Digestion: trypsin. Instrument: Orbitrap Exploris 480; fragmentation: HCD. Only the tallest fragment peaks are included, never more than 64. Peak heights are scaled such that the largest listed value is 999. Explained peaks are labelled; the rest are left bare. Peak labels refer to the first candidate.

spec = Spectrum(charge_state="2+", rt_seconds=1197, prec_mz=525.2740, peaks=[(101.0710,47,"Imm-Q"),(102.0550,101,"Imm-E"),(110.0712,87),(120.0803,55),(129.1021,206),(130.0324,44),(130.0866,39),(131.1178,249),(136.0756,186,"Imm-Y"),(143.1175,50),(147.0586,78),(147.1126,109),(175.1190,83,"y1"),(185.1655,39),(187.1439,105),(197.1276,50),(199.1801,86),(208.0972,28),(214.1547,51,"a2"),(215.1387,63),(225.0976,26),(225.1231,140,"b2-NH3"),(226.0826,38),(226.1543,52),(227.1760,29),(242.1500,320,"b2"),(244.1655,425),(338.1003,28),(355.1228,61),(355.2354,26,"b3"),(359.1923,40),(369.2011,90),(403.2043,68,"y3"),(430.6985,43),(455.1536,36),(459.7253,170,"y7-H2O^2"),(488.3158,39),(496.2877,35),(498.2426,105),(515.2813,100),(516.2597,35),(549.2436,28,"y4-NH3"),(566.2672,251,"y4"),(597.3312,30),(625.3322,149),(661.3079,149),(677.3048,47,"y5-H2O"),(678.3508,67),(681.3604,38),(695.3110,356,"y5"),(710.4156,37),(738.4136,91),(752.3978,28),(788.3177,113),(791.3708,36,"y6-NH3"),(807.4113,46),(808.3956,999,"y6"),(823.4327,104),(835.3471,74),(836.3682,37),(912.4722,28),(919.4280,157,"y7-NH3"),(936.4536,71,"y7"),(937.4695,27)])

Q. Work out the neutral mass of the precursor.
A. (m/z − 1.00728) × 2 = 1048.533 Da.

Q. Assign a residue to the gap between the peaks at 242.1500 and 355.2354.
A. The step is 113.0854; leucine or isoleucine (L/I) has residue mass 113.0841 and matches it.

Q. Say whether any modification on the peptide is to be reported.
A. No.

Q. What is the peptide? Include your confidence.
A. LQLEYNNR
Confidence in the match: high

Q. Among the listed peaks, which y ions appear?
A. y1, y3, y4, y5, y6 and y7.

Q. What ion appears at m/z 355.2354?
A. The ion b3 gives the peak at m/z 355.2354; it corresponds to the first 3 residues (LQL), charge 1+.

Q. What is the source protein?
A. Nitric oxide dioxygenase (Celly_1376, F0RHT9, Cellulophaga lytica), residues 163 to 170.